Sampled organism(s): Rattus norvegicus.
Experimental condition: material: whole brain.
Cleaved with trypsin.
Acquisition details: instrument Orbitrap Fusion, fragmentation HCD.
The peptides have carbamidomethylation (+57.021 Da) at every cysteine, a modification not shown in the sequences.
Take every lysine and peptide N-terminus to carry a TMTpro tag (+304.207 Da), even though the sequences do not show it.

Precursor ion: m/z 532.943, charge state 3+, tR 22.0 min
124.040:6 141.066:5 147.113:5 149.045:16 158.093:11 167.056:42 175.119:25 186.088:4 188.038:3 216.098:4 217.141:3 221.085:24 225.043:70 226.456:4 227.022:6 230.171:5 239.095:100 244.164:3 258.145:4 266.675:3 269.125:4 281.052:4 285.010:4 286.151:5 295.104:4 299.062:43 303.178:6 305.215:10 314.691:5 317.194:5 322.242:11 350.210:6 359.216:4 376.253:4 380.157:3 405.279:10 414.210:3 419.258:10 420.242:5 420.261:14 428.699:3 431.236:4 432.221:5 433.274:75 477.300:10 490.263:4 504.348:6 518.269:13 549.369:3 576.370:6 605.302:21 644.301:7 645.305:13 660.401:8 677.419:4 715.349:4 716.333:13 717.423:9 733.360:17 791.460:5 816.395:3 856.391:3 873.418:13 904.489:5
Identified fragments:
m/z 158.09: y1-NH3
m/z 175.12: y1
m/z 286.15: y2-NH3
m/z 303.18: y2
m/z 305.22: cleaved tag
m/z 405.28: a1
m/z 414.21: y3-NH3
m/z 431.24: y3
m/z 433.27: b1
m/z 504.35: a2
m/z 518.27: y4
m/z 605.30: y5
m/z 660.40: b3
m/z 715.35: y6-H2O
m/z 716.33: y6-NH3
m/z 717.42: b4
m/z 733.36: y6
m/z 816.40: y7-CH4SO
m/z 873.42: y8-CH4SO
Candidate: QVQGM[+15.9949]QSSQQR
Estimated confidence: 0.99
Alternative assignments: none in contention
Modified residues: oxidation on M5
Calculated mass: 1595.8010 Da
Matched intensity: 34%
Bonds covered: 9 of 10
Measured neutral mass: 1595.807 Da
Stretches of unproven order: V2-Q3